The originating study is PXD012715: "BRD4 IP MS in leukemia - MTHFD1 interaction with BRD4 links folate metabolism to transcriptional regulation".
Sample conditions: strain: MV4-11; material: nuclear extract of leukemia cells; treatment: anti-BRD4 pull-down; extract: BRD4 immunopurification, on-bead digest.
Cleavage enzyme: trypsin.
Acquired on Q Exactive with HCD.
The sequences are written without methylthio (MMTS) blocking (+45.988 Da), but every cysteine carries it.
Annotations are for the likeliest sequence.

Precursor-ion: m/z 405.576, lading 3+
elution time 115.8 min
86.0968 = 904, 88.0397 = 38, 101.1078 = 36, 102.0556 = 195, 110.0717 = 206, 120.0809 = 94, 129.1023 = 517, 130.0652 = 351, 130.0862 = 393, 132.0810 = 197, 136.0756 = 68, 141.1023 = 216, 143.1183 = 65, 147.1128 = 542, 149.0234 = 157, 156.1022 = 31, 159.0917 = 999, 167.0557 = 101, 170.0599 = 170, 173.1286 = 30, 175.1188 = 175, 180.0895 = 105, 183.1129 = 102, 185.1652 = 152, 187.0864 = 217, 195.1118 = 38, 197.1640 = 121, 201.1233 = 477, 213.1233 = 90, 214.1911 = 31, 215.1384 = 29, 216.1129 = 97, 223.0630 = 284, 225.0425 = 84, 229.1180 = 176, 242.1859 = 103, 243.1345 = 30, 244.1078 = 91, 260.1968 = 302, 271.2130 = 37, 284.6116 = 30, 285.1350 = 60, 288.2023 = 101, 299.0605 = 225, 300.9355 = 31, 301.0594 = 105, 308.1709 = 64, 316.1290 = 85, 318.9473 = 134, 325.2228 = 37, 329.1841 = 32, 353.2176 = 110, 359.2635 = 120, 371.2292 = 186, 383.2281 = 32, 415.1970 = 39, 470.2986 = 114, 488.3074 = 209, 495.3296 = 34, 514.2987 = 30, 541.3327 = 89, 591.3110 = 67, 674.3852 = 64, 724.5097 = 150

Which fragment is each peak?
- L/I immonium, 86.0968
- a1, 101.1078
- E immonium, 102.0556
- y1-H2O, 129.1023
- y1-NH3, 130.0862
- y1, 147.1128
- W immonium, 159.0917
- EV-CO internal, 201.1233
- a2, 214.1911
- IE-CO internal, 215.1384
- GW-CO internal, 216.1129
- EV internal, 229.1180
- b2, 242.1859
- IE internal, 243.1345
- GW internal, 244.1078
- y2, 260.1968
- WE internal, 316.1290
- y5-NH3++, 329.1841
- b3-H2O, 353.2176
- y3, 359.2635
- b3, 371.2292
- WEV internal, 415.1970
- y4-H2O, 470.2986
- y4, 488.3074
- b5, 541.3327
- y5, 674.3852

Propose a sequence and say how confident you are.
KIELGWEVIK
Estimated probability: 0.99
Other contenders: none